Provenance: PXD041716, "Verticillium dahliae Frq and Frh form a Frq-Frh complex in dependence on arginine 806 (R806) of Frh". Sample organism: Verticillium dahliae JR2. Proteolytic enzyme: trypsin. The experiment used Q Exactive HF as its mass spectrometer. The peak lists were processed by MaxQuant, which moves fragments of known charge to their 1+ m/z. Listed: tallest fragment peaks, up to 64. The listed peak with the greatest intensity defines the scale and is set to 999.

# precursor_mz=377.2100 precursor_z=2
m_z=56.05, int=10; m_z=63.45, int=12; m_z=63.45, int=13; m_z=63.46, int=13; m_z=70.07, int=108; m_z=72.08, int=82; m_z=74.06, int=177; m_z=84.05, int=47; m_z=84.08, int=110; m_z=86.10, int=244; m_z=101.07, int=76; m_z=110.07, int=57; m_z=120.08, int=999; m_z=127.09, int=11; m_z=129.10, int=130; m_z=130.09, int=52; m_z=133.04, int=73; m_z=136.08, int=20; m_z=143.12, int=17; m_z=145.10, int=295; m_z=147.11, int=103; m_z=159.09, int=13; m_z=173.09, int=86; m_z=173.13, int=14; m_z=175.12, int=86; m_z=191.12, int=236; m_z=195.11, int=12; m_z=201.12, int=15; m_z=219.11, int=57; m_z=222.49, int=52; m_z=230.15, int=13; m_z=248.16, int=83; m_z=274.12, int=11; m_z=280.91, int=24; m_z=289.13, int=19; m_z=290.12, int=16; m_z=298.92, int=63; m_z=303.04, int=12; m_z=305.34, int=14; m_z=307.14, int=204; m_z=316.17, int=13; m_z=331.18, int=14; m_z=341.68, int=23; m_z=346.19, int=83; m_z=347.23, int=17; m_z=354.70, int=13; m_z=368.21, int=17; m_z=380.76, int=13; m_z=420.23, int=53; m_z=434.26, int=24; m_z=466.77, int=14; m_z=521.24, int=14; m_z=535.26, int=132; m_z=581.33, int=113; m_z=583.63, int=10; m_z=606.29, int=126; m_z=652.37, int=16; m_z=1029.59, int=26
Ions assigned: 147.11 y1; 248.16 y2; 347.23 y3; 434.26 y4; 581.33 y5; 652.37 y6; 173.09 b2; 129.10 y1-H2O; 130.09 y1-NH3; 230.15 y2-H2O; 74.06 a1; 145.10 a2; 368.21 precursor-H2O^2; 173.13 VT-CO internal; 191.12 AF-CO internal; 201.12 VT internal; 219.11 AF internal; 72.08 imm. V; 84.08 imm. K-NH3; 120.08 imm. F
Candidate peptides:
#1 TAFSVTK, probability 99%
Formula: C34H56N8O11 | Theoretical neutral mass: 752.4069 Da | Precursor error: -1.9 ppm | Precursor neutral mass: 752.405 Da